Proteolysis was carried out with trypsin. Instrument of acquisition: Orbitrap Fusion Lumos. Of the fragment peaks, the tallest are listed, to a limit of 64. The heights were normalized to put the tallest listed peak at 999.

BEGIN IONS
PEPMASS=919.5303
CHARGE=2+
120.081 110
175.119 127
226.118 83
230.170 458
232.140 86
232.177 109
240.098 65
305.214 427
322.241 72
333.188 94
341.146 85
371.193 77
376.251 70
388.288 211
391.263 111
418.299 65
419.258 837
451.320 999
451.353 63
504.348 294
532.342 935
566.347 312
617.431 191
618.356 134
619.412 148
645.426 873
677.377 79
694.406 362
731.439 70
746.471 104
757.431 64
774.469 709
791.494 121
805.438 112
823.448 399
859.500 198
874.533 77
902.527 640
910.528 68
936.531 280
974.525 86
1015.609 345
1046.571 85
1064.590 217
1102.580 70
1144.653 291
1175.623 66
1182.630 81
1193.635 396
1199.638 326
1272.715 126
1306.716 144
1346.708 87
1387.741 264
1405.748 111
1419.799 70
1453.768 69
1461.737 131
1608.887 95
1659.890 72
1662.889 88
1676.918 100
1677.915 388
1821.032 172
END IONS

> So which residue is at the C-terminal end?
Lysine (K).

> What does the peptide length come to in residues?
Residues: 10.

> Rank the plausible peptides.
[TMTpro]-NLIEQLEQDK[TMTpro]
Estimated confidence: secure

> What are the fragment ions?
m/z 305.214: tag ion
m/z 371.193: int IEQ
m/z 391.263: a1
m/z 419.258: b1
m/z 451.320: y1
m/z 504.348: a2
m/z 532.342: b2
m/z 566.347: y2
m/z 617.431: a3
m/z 645.426: b3
m/z 677.377: y3-NH3
m/z 694.406: y3
m/z 746.471: a4
m/z 774.469: b4
m/z 805.438: y4-H2O
m/z 823.448: y4
m/z 874.533: a5
m/z 902.527: b5
m/z 910.528: precursor-H2O²⁺
m/z 936.531: y5
m/z 1015.609: b6
m/z 1064.590: y6
m/z 1144.653: b7
m/z 1175.623: y7-H2O
m/z 1193.635: y7
m/z 1272.715: b8
m/z 1306.716: y8
m/z 1387.741: b9
m/z 1419.799: y9

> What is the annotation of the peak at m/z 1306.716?
The ion at m/z 1306.716 is y8, corresponding to the last 8 residues (IEQLEQDK), charge 1+.